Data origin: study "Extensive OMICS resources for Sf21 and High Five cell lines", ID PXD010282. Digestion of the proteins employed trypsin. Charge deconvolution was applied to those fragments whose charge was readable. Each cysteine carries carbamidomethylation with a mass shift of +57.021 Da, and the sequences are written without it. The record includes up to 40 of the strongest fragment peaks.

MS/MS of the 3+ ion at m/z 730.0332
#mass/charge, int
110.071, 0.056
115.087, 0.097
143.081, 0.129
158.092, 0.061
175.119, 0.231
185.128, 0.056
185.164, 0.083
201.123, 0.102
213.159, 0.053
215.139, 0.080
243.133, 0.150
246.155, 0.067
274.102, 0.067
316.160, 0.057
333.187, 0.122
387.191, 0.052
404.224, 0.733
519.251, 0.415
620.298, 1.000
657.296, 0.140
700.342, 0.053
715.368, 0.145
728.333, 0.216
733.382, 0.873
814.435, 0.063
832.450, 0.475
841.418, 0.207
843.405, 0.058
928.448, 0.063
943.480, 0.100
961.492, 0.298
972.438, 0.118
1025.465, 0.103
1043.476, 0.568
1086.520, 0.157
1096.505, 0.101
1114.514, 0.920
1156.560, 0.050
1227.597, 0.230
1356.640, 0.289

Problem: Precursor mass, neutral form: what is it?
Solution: 2187.078 Da, found by subtracting 1.00728 from the m/z and multiplying the difference by 3.

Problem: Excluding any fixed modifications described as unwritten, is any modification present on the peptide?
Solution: Negative.

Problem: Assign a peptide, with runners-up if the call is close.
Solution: AAETFHALSDALEVLTDASAR
Confidence: 99%

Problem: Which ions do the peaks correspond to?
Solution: 620.298 y6, 1114.514 b11, 733.382 y7, 404.224 y4, 1043.476 b10, 832.450 y8, 519.251 y5, 961.492 y9, 1356.640 b13, 175.119 y1, 1227.597 b12, 728.333 b7, 841.418 b8, 1086.520 a11, 243.133 internal LE, 715.368 y7-H2O, 657.296 b6, 143.081 b2, 333.187 y3, 1025.465 b10-H2O, 201.123 internal LS, 1096.505 b11-H2O, 943.480 y9-H2O, 115.087 a2, 185.164 internal VL-CO, 215.139 internal LT, 246.155 y2, 274.102 internal SDA, 814.435 y8-H2O, 928.448 b9, 158.092 y1-NH3, 316.160 y3-NH3, 110.071 imm. H, 185.128 internal AL, 213.159 internal VL, 700.342 a7

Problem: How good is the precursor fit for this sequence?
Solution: The theoretical value, m/z 730.0342, yields a relative error of -1.4 ppm.